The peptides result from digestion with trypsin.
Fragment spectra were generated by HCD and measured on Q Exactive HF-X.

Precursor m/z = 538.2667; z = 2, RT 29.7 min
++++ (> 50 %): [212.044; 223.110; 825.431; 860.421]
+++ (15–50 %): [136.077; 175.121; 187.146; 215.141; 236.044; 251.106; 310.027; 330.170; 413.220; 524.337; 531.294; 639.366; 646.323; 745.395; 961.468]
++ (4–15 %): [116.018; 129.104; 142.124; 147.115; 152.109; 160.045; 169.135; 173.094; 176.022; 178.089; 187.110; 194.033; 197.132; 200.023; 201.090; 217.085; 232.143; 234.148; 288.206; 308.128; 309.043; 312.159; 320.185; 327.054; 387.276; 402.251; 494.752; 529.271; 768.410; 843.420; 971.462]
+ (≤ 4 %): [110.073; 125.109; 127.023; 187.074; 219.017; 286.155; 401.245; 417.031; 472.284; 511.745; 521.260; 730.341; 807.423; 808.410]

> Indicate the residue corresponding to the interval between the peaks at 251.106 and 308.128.
The residue mass of glycine (G) is 57.021, which matches the gap of 57.022.

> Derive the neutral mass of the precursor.
1074.519 Da, i.e. (m/z − 1.00728) × 2.

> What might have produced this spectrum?
SYGEN[+0.9840]HVLR
Match confidence: confident, 99%

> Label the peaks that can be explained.
y1 (175.121), y2 (288.206), y3 (387.276), y4 (524.337), y5 (639.366), y5^2 (320.185), y6 (768.410), y7 (825.431), y7^2 (413.220), y8^2 (494.752), b2 (251.106), b3 (308.128), y7-18 (807.423), y7-17 (808.410), y8-17 (971.462), a2 (223.110), imm H (110.073), imm Y (136.077)